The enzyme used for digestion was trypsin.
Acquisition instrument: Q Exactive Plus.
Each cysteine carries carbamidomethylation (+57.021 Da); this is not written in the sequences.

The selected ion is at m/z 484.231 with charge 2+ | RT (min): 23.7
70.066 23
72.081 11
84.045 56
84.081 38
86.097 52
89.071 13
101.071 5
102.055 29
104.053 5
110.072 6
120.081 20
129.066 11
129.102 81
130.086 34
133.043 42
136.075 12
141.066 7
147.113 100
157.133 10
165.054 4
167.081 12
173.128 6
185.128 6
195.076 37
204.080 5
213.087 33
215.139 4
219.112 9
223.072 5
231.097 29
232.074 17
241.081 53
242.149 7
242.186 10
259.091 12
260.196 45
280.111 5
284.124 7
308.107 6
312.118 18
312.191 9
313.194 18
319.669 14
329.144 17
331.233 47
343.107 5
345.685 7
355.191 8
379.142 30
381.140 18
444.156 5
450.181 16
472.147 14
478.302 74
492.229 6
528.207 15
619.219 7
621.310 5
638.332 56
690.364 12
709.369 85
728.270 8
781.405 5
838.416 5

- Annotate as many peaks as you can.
  147.113 y(1) +K; 260.196 y(2) +L; 331.233 y(3) +A; 478.302 y(4) +F; 638.332 y(5) +C; 319.669 y(5) 2+; 709.369 y(6) +A; 355.191 y(6) 2+; 838.416 y(7) +E; 259.091 b(2) +EE; 129.102 y(1)-H2O; 130.086 y(1)-NH3; 242.186 y(2)-H2O; 621.310 y(5)-NH3; 241.081 b(2)-H2O; 312.118 b(3)-H2O; 472.147 b(4)-H2O; 619.219 b(5)-H2O; 102.055 a(1); 231.097 a(2); 157.133 internal AL-CO; 185.128 internal AL; 204.080 internal AC-CO; 219.112 internal FA; 232.074 internal AC; 280.111 internal CF-CO; 308.107 internal CF; 379.142 internal ACF; 450.181 internal ACFA; 492.229 internal CFAL; 84.045 imm E-H2O; 84.081 imm K-NH3; 86.097 imm L/I; 120.081 imm F; 133.043 imm C(cam)

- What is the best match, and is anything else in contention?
  EEACFALK
Certainty: very high